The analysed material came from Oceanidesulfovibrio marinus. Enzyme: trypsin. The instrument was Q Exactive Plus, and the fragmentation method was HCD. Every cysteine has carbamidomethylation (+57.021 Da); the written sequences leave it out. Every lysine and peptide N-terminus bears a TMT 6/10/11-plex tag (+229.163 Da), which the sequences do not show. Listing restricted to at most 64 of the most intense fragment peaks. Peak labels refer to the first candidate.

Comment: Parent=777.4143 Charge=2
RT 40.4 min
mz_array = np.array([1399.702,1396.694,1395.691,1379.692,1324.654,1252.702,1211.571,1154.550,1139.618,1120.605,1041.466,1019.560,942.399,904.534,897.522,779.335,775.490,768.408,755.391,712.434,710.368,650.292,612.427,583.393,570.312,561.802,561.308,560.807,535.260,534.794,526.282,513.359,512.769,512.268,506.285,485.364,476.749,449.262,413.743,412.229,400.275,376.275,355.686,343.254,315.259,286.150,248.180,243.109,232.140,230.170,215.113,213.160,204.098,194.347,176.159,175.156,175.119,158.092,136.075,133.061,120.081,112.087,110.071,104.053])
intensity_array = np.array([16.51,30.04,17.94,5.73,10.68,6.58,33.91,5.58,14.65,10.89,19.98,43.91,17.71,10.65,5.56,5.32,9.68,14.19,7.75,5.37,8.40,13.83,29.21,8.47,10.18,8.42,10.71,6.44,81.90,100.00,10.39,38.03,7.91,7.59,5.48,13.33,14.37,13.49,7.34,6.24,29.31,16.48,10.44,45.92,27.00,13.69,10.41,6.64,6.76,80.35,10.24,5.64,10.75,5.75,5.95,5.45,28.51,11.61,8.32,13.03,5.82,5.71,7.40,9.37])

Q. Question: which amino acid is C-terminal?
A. Residue: arginine (R).

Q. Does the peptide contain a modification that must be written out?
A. None to report.

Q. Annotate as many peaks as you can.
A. 175.12: y1 +R, 232.14: y2 +G, 535.26: y5 +TMA, 650.29: y6 +D, 779.34: y7 +E, 942.40: y8 +Y, 1041.47: y9 +V, 1154.55: y10 +I, 1211.57: y11 +G, 343.25: b1 +L, 400.28: b2 +G, 513.36: b3 +I, 612.43: b4 +V, 775.49: b5 +Y, 904.53: b6 +E, 1019.56: b7 +D, 1120.61: b8 +T, 158.09: y1-17, 215.11: y2-17, 286.15: y3-17, 315.26: a1, 485.36: a3, 768.41: prec-18^2, 213.16: IV internal, 104.05: imm. M, 112.09: imm. R-17, 136.08: imm. Y, 230.17: tag ion

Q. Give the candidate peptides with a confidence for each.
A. LGIVYEDTMAGR 99%